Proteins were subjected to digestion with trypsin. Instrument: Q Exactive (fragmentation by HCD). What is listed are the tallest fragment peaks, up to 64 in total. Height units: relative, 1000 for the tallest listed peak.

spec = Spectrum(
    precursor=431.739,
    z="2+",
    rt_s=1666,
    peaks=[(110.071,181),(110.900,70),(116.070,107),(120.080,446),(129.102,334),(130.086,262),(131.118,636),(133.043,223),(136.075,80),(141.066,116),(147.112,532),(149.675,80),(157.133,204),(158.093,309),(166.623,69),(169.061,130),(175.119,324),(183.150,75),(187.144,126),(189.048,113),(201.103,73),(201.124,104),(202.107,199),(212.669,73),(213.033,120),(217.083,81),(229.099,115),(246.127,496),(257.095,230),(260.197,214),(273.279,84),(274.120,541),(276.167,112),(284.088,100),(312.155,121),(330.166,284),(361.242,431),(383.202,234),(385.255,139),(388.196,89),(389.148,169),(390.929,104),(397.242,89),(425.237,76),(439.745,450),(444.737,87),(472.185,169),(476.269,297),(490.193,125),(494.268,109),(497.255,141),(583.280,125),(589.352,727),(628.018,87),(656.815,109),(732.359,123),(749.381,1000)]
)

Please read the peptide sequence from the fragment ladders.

Neutral mass 861.463 Da (precursor m/z 431.739, 2+).

y series read C-terminus first; origin at water plus a proton (19.018):
y1 147.112: +128.094 = K
y2 260.197: +113.085 = L/I
y3 361.242: +101.045 = T
y4 476.269: +115.027 = D
y5 589.352: +113.083 = L/I
y6 749.381: +160.029 = C(+57.02)
From the final y ion to the full peptide (MH+): 113.09 = L/I

The peptide IC(cam)LDTLK is the match, with a theoretical mass of 861.463 Da. These steps cannot tell L from I.

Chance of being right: 99%
Fragment annotation: y1-18 (129.102); y1-17 (130.086); C(cam) immonium (133.043); y1 (147.112); a2 (246.127); y2 (260.197); b2 (274.120); int LDT-18 (312.155); int LDT (330.166); y3 (361.242); int C(cam)LD (389.148); y4 (476.269); int C(cam)LDT (490.193); y5 (589.352); y6-17 (732.359); y6 (749.381)